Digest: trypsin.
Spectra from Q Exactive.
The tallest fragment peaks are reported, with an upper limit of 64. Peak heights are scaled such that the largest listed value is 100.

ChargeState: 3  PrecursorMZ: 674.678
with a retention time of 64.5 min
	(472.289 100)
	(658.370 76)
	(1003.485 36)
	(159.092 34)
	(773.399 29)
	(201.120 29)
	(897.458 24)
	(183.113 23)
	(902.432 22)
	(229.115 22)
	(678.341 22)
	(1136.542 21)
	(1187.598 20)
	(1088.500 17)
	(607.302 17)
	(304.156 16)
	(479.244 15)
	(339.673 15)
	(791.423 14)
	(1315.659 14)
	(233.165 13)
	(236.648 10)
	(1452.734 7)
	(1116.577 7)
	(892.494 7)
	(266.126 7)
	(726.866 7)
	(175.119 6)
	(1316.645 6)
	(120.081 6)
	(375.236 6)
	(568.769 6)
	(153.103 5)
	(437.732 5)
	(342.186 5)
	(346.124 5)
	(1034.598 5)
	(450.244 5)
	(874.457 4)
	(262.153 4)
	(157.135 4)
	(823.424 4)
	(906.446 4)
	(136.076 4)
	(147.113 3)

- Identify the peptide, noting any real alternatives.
  LDPMIHQALTEDWPLSR
Chance of being right: 99%
Could also be: none

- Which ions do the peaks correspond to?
  m/z 175.12: y1
m/z 262.15: y2
m/z 375.24: y3
m/z 472.29: y4
m/z 236.65: y4^2
m/z 658.37: y5
m/z 773.40: y6
m/z 902.43: y7
m/z 1003.49: y8
m/z 1116.58: y9
m/z 1187.60: y10
m/z 1315.66: y11
m/z 1452.73: y12
m/z 726.87: y12^2
m/z 897.46: y15^2
m/z 229.12: b2
m/z 906.45: b8
m/z 201.12: a2
m/z 266.13: internal HQ
m/z 342.19: internal PMI
m/z 346.12: internal TED
m/z 450.24: internal IHQA
m/z 479.24: internal PMIH
m/z 607.30: internal PMIHQ
m/z 678.34: internal PMIHQA
m/z 159.09: Imm-W